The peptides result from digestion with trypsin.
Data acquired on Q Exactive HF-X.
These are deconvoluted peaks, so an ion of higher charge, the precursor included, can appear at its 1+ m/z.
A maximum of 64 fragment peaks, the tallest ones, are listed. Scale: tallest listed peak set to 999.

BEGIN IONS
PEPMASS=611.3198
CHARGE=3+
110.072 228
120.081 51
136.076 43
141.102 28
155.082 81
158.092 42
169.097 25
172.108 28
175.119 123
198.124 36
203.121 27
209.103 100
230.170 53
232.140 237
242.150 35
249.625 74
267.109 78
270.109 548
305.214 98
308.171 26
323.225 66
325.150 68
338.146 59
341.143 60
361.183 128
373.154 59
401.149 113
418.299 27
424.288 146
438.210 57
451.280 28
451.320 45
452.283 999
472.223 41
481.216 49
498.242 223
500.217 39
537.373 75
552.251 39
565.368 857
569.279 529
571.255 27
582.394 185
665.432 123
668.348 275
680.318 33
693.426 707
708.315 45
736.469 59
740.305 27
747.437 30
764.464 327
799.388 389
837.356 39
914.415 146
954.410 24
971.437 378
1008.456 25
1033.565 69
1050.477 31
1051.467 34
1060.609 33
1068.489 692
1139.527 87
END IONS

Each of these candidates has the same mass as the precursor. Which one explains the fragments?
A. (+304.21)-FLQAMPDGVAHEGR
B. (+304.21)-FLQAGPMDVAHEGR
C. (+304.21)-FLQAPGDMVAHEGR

C. The b and y ion matches total 13 for A, 14 for B and 17 for C.

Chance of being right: 0.99
Ions assigned: 110.072 [imm. H], 120.081 [imm. F], 141.102 [int. AP-CO], 155.082 [int. PG], 158.092 [y1-NH3], 169.097 [int. AP], 175.119 [y1], 209.103 [int. AH], 232.140 [y2], 242.150 [int. LQ], 249.625 [y4^2], 267.109 [int. HE], 270.109 [int. PGD], 305.214 [tag ion], 308.171 [int. VAH], 338.146 [int. AHE], 341.143 [int. APGD], 361.183 [y3], 401.149 [int. PGDM], 424.288 [a1], 452.283 [b1], 481.216 [y4-NH3], 498.242 [y4], 500.217 [int. PGDMV], 537.373 [a2], 552.251 [y5-NH3], 565.368 [b2], 569.279 [y5], 571.255 [int. PGDMVA], 665.432 [a3], 668.348 [y6], 693.426 [b3], 736.469 [a4], 747.437 [b4-NH3], 764.464 [b4], 799.388 [y7], 914.415 [y8], 954.410 [y9-NH3], 971.437 [y9], 1033.565 [b7], 1050.477 [y10-H2O], 1051.467 [y10-NH3], 1068.489 [y10], 1139.527 [y11]